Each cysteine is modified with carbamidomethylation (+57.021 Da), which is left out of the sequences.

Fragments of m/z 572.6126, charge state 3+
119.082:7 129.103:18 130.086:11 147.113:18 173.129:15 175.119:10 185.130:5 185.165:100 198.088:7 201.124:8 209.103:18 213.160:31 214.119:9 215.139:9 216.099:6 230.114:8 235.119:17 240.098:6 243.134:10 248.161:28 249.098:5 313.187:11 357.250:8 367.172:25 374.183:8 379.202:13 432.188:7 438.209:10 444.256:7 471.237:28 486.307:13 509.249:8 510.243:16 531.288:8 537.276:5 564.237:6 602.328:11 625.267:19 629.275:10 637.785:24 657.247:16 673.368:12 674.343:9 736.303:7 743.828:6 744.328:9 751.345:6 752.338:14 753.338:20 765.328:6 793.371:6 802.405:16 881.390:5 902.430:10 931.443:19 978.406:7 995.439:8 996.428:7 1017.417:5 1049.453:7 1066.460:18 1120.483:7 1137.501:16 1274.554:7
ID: LVTQHAANQQDMMTK
Confidence: near certain
Other possibilities: none
Formula: C70H118N22O24S2
Calculated monoisotopic mass: 1714.8131 Da
Error: +1.7 ppm
Share of listed intensity explained: 63%
Neutral mass: 1714.816 Da
What each peak is:
| m/z | ion |
|---|---|
| 129.103 | y1-H2O |
| 130.086 | y1-NH3 |
| 147.113 | y1 |
| 173.129 | int(VT-CO) |
| 185.165 | a2 |
| 201.124 | int(VT) |
| 209.103 | int(HA) |
| 213.160 | b2 |
| 230.114 | int(TQ) |
| 248.161 | y2 |
| 367.172 | int(TQH) |
| 379.202 | y3 |
| 432.188 | y7-H2O^2+ |
| 438.209 | int(TQHA) |
| 510.243 | y4 |
| 537.276 | b10-H2O^2+ |
| 625.267 | y5 |
| 629.275 | y11-NH3^2+ |
| 637.785 | y11^2+ |
| 736.303 | y6-NH3 |
| 743.828 | y13-NH3^2+ |
| 744.328 | y13-NH3^2+ M+1 |
| 752.338 | y13^2+ |
| 753.338 | y6 |
| 793.371 | y14-NH3^2+ |
| 881.390 | y7 |
| 978.406 | y8-NH3 |
| 995.439 | y8 |
| 1049.453 | y9-NH3 |
| 1066.460 | y9 |
| 1120.483 | y10-NH3 |
| 1137.501 | y10 |
| 1274.554 | y11 |

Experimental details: Digestion: trypsin. Tandem mass spectra were obtained by HCD.